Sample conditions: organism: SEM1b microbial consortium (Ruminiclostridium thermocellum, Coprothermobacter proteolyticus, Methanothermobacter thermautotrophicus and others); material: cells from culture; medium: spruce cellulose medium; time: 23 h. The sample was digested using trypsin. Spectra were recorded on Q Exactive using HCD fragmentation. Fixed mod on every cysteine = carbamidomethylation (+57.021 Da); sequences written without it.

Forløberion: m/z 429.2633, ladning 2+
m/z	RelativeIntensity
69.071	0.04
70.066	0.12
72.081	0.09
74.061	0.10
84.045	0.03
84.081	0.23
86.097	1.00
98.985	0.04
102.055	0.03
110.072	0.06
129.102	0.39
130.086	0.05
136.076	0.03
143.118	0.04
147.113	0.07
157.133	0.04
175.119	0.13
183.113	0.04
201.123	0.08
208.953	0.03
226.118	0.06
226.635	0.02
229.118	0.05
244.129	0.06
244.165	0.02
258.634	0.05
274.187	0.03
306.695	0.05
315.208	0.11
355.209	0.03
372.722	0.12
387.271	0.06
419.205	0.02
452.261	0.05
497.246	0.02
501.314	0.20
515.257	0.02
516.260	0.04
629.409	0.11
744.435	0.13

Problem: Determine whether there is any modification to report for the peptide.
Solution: No, there is none to report.

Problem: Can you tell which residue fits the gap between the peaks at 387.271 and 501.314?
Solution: The step is 114.043; asparagine (N) has residue mass 114.043 and matches it.

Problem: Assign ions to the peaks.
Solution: 175.12 (y1 +R) | 274.19 (y2 +V) | 387.27 (y3 +I) | 501.31 (y4 +N) | 629.41 (y5 +K) | 315.21 (y5(2+)) | 744.44 (y6 +D) | 372.72 (y6(2+)) | 229.12 (b2 +ID) | 306.70 (y5-17(2+)) | 201.12 (a2) | 244.13 (internal DK) | 72.08 (imm. V) | 84.08 (imm. K-17) | 86.10 (imm. L/I)

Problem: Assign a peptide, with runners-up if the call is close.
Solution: IDKNIVR
Match probability: 99%

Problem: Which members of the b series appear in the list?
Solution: b2.

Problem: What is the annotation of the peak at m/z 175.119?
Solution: Ion y1 is the peak at m/z 175.119: the last residue (R), charge 1+.